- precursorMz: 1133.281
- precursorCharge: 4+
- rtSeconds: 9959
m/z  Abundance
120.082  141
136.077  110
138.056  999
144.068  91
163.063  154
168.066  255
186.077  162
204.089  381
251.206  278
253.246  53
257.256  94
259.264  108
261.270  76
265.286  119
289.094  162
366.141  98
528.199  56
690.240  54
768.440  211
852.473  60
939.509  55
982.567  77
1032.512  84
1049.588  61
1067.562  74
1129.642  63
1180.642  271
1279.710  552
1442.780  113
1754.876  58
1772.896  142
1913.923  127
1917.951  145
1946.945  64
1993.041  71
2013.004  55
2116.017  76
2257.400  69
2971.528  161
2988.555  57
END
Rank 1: no confident match
Observed mass: 4529.095 Da

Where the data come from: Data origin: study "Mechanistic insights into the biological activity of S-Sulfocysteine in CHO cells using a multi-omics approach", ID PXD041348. The sample derives from Cricetulus griseus. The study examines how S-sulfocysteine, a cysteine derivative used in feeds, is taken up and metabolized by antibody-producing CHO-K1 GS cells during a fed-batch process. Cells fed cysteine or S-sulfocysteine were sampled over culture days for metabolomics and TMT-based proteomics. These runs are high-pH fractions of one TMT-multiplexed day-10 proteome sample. The enzyme used for digestion was trypsin. The instrument in this experiment was timsTOF Pro.